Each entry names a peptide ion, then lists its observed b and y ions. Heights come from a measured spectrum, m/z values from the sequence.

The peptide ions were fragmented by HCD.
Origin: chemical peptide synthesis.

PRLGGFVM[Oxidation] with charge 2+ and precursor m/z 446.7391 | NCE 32
1) 166.053/999 = y1
2) 628.357/669 = b6
3) 727.425/300 = b7
4) 265.122/140 = y2
5) 481.288/110 = b5
6) 254.161/70 = b2
7) 314.682/10 = b6 2+
8) 424.267/10 = b4

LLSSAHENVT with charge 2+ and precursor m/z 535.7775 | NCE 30
1) 844.380/999 = y8
2) 120.066/809 = y1
3) 227.175/629 = b2
4) 852.421/450 = b8
5) 951.489/240 = b9
6) 957.464/160 = y9
7) 426.714/130 = b8 2+
8) 757.348/100 = y7
9) 110.071/90 = immonium H
10) 599.278/90 = y5
11) 219.134/80 = y2
12) 314.207/70 = b3
13) 738.378/60 = b7
14) 609.336/30 = b6

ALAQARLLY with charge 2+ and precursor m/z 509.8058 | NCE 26
1) 834.483/999 = y7
2) 185.128/470 = b2
3) 763.446/360 = y6
4) 635.388/340 = y5
5) 724.446/280 = b7
6) 837.531/280 = b8
7) 182.081/270 = y1
8) 417.745/200 = y7 2+
9) 256.166/120 = b3
10) 295.165/110 = y2
11) 362.727/100 = b7 2+
12) 564.350/90 = y4
13) 419.269/70 = b8 2+
14) 611.362/70 = b6
15) 474.287/50 = y8 2+
16) 382.227/40 = y6 2+
17) 306.185/30 = b6 2+
18) 384.224/30 = b4
19) 455.261/20 = b5
20) 947.567/20 = y8

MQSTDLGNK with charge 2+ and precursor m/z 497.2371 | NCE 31
1) 734.368/999 = y7
2) 260.106/310 = b2
3) 431.261/290 = y4
4) 318.177/250 = y3
5) 647.336/150 = y6
6) 862.427/140 = y8
7) 147.113/130 = y1
8) 261.156/110 = y2
9) 546.288/110 = y5
10) 347.138/50 = b3

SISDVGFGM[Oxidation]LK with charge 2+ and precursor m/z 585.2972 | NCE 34
1) 668.344/999 = y6
2) 201.123/899 = b2
3) 969.471/829 = y9
4) 767.412/370 = y7
5) 464.254/340 = y4
6) 403.182/230 = b4
7) 611.322/200 = y5
8) 882.439/170 = y8
9) 260.197/120 = y2
10) 288.155/120 = b3
11) 407.232/100 = y3
12) 147.113/80 = y1
13) 384.210/30 = y7 2+
14) 502.251/20 = b5

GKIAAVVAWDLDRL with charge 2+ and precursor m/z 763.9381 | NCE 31
1) 987.526/999 = y8
2) 1228.668/859 = y11
3) 186.124/749 = b2
4) 888.457/649 = y7
5) 1157.631/609 = y10
6) 1086.594/599 = y9
7) 817.420/420 = y6
8) 540.350/410 = b6
9) 299.208/370 = b3
10) 370.245/310 = b4
11) 1341.753/280 = y12
12) 441.282/270 = b5
13) 639.419/210 = b7
14) 288.203/200 = y2
15) 516.314/180 = y4
16) 631.341/150 = y5
17) 710.456/110 = b8
18) 403.230/60 = y3
19) 698.391/40 = b13 2+

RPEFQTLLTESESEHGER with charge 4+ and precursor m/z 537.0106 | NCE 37
1) 930.391/999 = y8
2) 759.378/829 = b6
3) 714.317/679 = y6
4) 498.242/609 = y4
5) 465.699/509 = y8 2+
6) 658.331/490 = b5
7) 383.204/430 = b3
8) 361.183/420 = y3
9) 872.462/410 = b7
10) 580.744/400 = y10 2+
11) 175.119/390 = y1
12) 530.272/360 = b4
13) 1059.434/320 = y9
14) 254.161/270 = b2
15) 843.359/270 = y7
16) 380.193/220 = b6 2+
17) 627.284/210 = y5
18) 637.286/210 = y11 2+
19) 1160.481/180 = y10
20) 357.662/160 = y6 2+
21) 249.625/130 = y4 2+
22) 422.183/110 = y7 2+
23) 329.669/100 = b5 2+
24) 716.359/100 = b12 2+
25) 493.277/90 = b8 2+
26) 985.547/60 = b8

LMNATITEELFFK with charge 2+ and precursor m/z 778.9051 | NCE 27
1) 913.467/999 = y7
2) 1127.598/889 = y9
3) 1312.678/889 = y11
4) 1026.551/669 = y8
5) 245.132/420 = b2
6) 359.175/410 = b3
7) 1198.635/410 = y10
8) 430.212/230 = b4
9) 441.250/200 = y3
10) 812.419/190 = y6
11) 294.181/170 = y2
12) 147.113/130 = y1
13) 531.260/110 = b5
14) 554.334/110 = y4
15) 683.376/100 = y5
16) 1443.719/50 = y12
17) 644.344/40 = b6
18) 722.363/40 = y12 2+
19) 1003.477/40 = b9
20) 656.843/30 = y11 2+

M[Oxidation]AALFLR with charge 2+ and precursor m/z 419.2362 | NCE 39
1) 175.119/999 = y1
2) 619.393/769 = y5
3) 435.271/759 = y3
4) 548.355/639 = y4
5) 288.203/460 = y2
6) 219.080/420 = b2
7) 690.430/350 = y6
8) 290.117/160 = b3

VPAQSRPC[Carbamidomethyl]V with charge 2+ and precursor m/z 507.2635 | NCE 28
1) 457.729/999 = y8 2+
2) 817.398/280 = y7
3) 746.361/150 = y6
4) 914.451/110 = y8
5) 618.303/100 = y5
6) 197.128/60 = b2
7) 375.170/30 = y3
8) 448.724/30 = b8 2+
9) 268.166/20 = b3
10) 531.271/20 = y4
11) 639.357/20 = b6
12) 396.224/10 = b4

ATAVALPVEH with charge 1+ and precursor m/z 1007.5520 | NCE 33
1) 481.241/999 = y4
2) 285.119/440 = y2
3) 156.077/430 = y1
4) 343.198/270 = b4
5) 414.235/240 = b5
6) 594.325/110 = y5
7) 244.129/70 = b3
8) 384.188/70 = y3
9) 527.319/60 = b6
10) 173.092/40 = b2
11) 665.362/40 = y6
12) 624.372/10 = b7

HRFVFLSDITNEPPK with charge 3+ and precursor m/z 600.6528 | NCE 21
1) 501.761/999 = b8 2+
2) 685.352/874 = y6
3) 400.732/749 = b6 2+
4) 730.370/749 = b12 2+
5) 1000.495/624 = y9
6) 341.218/500 = y3
7) 444.248/500 = b7 2+
8) 558.303/500 = b9 2+
9) 798.436/375 = y7
10) 344.190/250 = b5 2+
11) 584.304/250 = y5
12) 608.827/250 = b10 2+
13) 687.373/250 = b5
14) 800.457/250 = b6
15) 913.463/250 = y8
16) 1002.516/250 = b8
17) 244.166/125 = y2
18) 399.721/125 = y7 2+
19) 500.751/125 = y9 2+

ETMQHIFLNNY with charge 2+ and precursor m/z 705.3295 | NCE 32
1) 740.340/999 = b6
2) 627.255/799 = b5
3) 887.408/729 = b7
4) 296.124/390 = y2
5) 182.081/370 = y1
6) 1000.492/360 = b8
7) 1114.535/190 = b9
8) 231.098/130 = b2
9) 410.167/110 = y3
10) 490.197/70 = b4
11) 444.208/50 = b7 2+
12) 523.251/50 = y4
13) 1228.578/40 = b10
14) 362.138/20 = b3
15) 370.673/20 = b6 2+
16) 500.750/20 = b8 2+
17) 557.771/20 = b9 2+
18) 920.462/20 = y7
19) 1179.562/20 = y9
20) 614.793/10 = b10 2+

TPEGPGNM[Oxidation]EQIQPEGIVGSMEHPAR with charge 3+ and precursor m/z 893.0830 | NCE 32
1) 1379.674/999 = y13
2) 884.404/909 = y8
3) 983.473/649 = y9
4) 1057.426/390 = b10
5) 690.340/340 = y13 2+
6) 1153.578/340 = y11
7) 480.268/330 = y4
8) 343.209/320 = y3
9) 1170.510/260 = b11
10) 1298.568/260 = b12
11) 929.367/190 = b9
12) 199.108/180 = b2
13) 827.383/170 = y7
14) 800.324/150 = b8
15) 492.240/140 = y9 2+
16) 175.119/130 = y1
17) 740.351/130 = y6
18) 328.150/100 = b3
19) 609.310/100 = y5
20) 653.289/100 = b7
21) 1096.557/80 = y10
22) 1507.732/80 = y14
23) 442.706/70 = y8 2+
24) 577.293/60 = y11 2+
25) 385.172/50 = b4
26) 548.782/50 = y10 2+
27) 414.195/30 = y7 2+
28) 754.370/30 = y14 2+